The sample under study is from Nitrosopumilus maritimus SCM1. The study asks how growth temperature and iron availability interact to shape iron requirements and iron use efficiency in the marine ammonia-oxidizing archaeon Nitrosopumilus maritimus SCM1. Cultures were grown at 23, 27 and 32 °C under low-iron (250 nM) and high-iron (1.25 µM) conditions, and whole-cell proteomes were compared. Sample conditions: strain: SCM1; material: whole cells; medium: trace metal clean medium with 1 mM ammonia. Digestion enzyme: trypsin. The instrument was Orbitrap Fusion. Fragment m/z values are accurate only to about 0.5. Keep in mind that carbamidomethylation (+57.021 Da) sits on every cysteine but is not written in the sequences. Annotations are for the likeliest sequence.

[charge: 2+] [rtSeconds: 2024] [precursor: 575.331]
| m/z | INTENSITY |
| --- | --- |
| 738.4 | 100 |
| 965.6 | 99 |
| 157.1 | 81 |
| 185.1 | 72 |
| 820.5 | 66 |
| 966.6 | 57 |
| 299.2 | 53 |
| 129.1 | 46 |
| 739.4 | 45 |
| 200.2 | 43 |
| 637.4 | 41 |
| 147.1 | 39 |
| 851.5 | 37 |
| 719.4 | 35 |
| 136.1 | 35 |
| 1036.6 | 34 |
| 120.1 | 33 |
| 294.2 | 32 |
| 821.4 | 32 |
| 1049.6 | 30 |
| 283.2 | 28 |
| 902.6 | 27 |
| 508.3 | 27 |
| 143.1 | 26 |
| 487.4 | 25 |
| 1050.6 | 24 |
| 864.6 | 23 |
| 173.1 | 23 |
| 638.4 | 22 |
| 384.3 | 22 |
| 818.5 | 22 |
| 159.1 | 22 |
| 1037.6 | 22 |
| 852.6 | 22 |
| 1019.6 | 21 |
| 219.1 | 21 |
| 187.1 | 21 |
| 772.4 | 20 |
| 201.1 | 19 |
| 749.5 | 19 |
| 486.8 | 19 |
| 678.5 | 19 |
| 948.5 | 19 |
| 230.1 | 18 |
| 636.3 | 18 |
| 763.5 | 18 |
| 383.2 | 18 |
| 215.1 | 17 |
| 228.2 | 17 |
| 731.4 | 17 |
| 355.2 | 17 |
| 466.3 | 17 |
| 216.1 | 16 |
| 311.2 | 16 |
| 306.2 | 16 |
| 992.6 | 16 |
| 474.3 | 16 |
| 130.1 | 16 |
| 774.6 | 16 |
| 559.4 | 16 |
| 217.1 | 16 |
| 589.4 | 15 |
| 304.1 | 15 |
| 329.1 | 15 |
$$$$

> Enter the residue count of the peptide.
The peptide has 10 residues.

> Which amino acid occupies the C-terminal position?
That is lysine (K).

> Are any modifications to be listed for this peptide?
None.

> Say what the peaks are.
147.1	y1 +K
294.2	y2 +F
508.3	y4 +TI
637.4	y5 +E
738.4	y6 +T
851.5	y7 +L
965.6	y8 +N
1036.6	y9 +A
185.1	b2 +LA
299.2	b3 +N
129.1	y1-H2O
948.5	y8-NH3
1019.6	y9-NH3
157.1	a2
384.3	a4
120.1	F immonium
638.4	y5 isotope
739.4	y6 isotope
852.6	y7 isotope
966.6	y8 isotope
1037.6	y9 isotope

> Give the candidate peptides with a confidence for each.
1. LANLTETIFK (prob. 99%)

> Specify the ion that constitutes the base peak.
Peak at m/z 738.4, assigned y6: the last 6 residues (TETIFK), charge 1+.

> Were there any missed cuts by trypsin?
No site was missed.